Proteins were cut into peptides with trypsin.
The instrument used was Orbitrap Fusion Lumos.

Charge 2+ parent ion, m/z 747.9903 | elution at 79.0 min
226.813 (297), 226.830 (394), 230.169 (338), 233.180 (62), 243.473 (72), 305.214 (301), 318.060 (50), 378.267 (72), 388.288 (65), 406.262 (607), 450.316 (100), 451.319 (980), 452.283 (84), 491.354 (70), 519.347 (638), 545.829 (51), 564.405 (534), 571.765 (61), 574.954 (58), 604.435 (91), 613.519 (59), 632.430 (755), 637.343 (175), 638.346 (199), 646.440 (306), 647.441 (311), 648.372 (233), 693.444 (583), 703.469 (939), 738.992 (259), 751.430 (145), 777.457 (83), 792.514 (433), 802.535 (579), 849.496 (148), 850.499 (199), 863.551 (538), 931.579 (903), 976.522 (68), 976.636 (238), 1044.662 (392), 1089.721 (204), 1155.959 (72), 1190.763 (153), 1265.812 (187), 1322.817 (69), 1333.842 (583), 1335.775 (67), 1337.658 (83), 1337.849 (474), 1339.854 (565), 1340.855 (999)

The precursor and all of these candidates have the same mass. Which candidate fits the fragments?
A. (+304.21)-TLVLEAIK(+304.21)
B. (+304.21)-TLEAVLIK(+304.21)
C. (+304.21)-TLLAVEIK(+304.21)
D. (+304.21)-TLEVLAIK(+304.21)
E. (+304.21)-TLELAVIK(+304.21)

Selected: C, (+304.21)-TLLAVEIK(+304.21).

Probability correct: 99%
Annotation: 451.319 is y1, 564.405 is y2, 693.444 is y3, 792.514 is y4, 863.551 is y5, 976.636 is y6, 1089.721 is y7, 406.262 is b1, 519.347 is b2, 632.430 is b3, 703.469 is b4, 802.535 is b5, 931.579 is b6, 1044.662 is b7, 378.267 is a1, 491.354 is a2, 604.435 is a3, 738.992 is precursor-H2O^2, 305.214 is whole tag
Likely co-fragmented peptide: (+304.21)-FADIVPVK(+304.21)/2 at m/z 748.97, with 638.346 is b3, 647.441 is y3, 751.430 is b4, 850.499 is b5